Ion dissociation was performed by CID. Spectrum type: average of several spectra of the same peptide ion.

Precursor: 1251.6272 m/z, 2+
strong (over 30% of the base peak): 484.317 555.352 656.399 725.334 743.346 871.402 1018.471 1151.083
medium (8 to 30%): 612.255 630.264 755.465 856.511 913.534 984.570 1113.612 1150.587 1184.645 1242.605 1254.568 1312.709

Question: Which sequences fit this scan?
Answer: DSPAASTLQFGDGAAEAGTVTAPLVR (secure, 99%)

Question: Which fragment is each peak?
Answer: 484.317: y4, 555.352: y5, 656.399: y6, 755.465: y7, 856.511: y8, 913.534: y9, 984.570: y10, 1113.612: y11, 1184.645: y12, 1312.709: y14, 1150.587: y24(2+), 630.264: b7, 743.346: b8, 871.402: b9, 1018.471: b10, 612.255: b7-H2O, 725.334: b8-H2O, 1242.605: precursor-H2O(2+), 1151.083: y24(2+) M+1

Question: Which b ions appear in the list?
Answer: b7, b8, b9 and b10.

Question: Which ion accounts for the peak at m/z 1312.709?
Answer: m/z 1312.709 is due to y14, that is, the last 14 residues (GAAEAGTVTAPLVR), charge 1+.

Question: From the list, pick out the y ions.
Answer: y4, y5, y6, y7, y8, y9, y10, y11, y12, y14 and y24.